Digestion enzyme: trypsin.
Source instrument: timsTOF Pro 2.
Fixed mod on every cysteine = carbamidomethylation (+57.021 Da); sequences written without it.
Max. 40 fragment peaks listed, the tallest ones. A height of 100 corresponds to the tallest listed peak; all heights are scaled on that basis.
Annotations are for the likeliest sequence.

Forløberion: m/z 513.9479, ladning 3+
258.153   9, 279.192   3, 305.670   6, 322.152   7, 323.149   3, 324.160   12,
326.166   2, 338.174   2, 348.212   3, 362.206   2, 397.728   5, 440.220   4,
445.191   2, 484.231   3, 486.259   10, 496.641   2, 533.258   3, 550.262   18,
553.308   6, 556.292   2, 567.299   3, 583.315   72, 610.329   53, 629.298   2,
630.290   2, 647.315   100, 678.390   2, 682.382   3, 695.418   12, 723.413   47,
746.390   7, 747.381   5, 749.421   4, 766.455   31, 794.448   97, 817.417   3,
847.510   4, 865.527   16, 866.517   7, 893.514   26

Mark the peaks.
322.152 (y2 +M(+15.99)R), 550.262 (y4 +LD), 647.315 (y5 +P), 324.160 (y5^2), 746.390 (y6 +V), 817.417 (y7 +A), 440.220 (b4), 553.308 (b5 +I), 610.329 (b6 +G), 305.670 (b6^2), 723.413 (b7 +L), 362.206 (b7^2), 794.448 (b8 +A), 397.728 (b8^2), 893.514 (b9 +V), 258.153 (y2-CH4SO), 583.315 (y5-CH4SO), 629.298 (y5-H2O), 630.290 (y5-NH3), 682.382 (y6-CH4SO), 695.418 (a7), 766.455 (a8), 865.527 (a9)

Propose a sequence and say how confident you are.
RPDAIGLAVPLDM(+15.99)R (confident)

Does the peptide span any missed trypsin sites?
Count: 0.

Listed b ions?
b4, b5, b6, b7, b8 and b9.

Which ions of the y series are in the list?
y2, y4, y5, y6 and y7.

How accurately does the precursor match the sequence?
That is an error of -1.3 ppm, since the calculated m/z is 513.9486.